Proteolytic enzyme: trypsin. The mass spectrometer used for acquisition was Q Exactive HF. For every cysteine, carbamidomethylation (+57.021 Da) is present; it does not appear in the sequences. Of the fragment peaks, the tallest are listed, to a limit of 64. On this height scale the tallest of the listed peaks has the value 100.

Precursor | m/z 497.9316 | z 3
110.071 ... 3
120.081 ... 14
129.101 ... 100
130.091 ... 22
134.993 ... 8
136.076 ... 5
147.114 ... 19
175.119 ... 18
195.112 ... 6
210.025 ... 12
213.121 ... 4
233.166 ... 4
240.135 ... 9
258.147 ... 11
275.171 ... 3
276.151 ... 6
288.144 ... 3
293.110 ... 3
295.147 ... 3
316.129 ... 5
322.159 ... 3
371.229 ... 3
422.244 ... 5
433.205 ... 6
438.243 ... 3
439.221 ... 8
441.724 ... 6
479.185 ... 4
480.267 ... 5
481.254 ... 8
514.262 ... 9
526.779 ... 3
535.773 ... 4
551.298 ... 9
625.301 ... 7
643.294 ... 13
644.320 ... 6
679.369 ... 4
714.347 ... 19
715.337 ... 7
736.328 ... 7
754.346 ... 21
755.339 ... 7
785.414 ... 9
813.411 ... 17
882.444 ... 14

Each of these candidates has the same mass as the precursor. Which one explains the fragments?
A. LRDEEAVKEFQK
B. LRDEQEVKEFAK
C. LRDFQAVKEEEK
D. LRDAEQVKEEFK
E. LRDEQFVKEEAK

Best fit: A
Series b and y, matched ions: 10 for A, 2 for B, 2 for C, 1 for D and 2 for E.

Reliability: 99%
Marked peaks:
129.10 y1-H2O
714.35 b6
147.11 y1
813.41 b7
120.08 imm(F)
643.29 b5
258.15 y2-NH3
514.26 b4
785.41 a7
481.25 y8-NH3^2
625.30 b5-H2O
422.24 y3
679.37 y5
535.77 b9^2
275.17 y2
526.78 b9-H2O^2
322.16 b5^2